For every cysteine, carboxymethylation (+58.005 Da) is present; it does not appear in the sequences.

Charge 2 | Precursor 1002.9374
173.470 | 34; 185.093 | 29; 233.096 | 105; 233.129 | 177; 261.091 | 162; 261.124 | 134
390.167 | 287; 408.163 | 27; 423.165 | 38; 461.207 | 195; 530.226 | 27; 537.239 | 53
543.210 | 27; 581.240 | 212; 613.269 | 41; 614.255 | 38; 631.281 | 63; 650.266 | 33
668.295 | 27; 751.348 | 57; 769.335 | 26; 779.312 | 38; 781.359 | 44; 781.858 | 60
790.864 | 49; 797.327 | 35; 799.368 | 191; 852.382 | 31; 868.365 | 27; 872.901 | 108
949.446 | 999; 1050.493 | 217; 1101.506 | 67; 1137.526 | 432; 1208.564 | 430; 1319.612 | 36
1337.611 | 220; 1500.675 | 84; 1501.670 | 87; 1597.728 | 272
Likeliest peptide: EMFPYEASTPTGISASCR (confidence 99%)
Molecular formula: C85H129N21O31S2
Monoisotopic mass: 2003.8605 Da
Backbone bonds with an ion: 12 of 17
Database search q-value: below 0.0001
Protein: Lamina-associated polypeptide 2, isoforms beta/delta/epsilon/gamma (Tmpo, Q61029)
Neutral mass: 2003.860 Da
Residues the ladder does not order: E1-M2, G12-I13, S14-A15, S16-R18
Fragment ions: 233.096 = a2; 233.129 = PY-CO internal; 261.091 = b2; 261.124 = PY internal; 390.167 = PYE internal; 408.163 = b3; 423.165 = y3; 461.207 = PYEA internal; 537.239 = FPYE internal; 581.240 = y5; 650.266 = b5-H2O; 751.348 = y7; 779.312 = b6-H2O; 790.864 = y15-NH3++; 797.327 = b6; 799.368 = y15++; 852.382 = y8; 868.365 = b7; 872.901 = y16++; 949.446 = y9; 1050.493 = y10; 1137.526 = y11; 1208.564 = y12; 1319.612 = y13-H2O; 1337.611 = y13; 1500.675 = y14; 1501.670 = y14 M+1; 1597.728 = y15

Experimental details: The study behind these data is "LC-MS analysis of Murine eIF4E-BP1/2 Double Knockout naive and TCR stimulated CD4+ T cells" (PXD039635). Material from Mus musculus was analysed. Conditions of this sample: material: CD4+ T cells. The protein sample was treated with trypsin for digestion. Instrument used: Orbitrap Fusion.